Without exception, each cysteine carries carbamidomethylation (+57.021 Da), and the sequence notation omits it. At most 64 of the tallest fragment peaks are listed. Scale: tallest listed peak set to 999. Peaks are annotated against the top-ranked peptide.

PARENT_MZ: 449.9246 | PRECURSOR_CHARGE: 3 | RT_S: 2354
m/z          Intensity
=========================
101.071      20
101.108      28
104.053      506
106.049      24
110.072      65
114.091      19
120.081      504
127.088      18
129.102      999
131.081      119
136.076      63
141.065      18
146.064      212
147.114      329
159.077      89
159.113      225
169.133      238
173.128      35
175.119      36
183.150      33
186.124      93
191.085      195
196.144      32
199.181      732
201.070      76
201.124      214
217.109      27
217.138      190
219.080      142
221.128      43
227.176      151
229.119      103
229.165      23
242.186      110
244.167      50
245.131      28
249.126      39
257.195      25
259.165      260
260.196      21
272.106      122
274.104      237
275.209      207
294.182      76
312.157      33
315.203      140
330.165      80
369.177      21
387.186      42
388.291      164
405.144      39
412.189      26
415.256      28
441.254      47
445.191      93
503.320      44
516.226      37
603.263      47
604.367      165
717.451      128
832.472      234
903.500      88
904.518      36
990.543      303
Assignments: 147.114 is y1 +K, 275.209 is y2 +K, 388.291 is y3 +I, 503.320 is y4 +D, 604.367 is y5 +T, 717.451 is y6 +L, 832.472 is y7 +D, 990.543 is y9 +SA, 227.176 is b2 +II, 129.102 is y1-H2O, 199.181 is a2, 274.104 is int(SAD), 312.157 is int(DLT-H2O), 330.165 is int(DLT), 387.186 is int(SADL), 405.144 is int(MSAD), 445.191 is int(DLTD), 101.108 is immonium K, 104.053 is immonium M
Proposed sequence: IIMSADLTDIKK
Confidence in the match: 99%
Runners-up: n/a
Theoretical neutral mass: 1346.7479 Da
Error: +3.0 ppm
Cleavages seen: 9 of 11
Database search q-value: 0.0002
Residues the ladder does not order: S4-A5

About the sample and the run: The sample: organism: Treponema pedis; material: cell pellet. Proteins were cut into peptides with trypsin. Acquired on Q Exactive.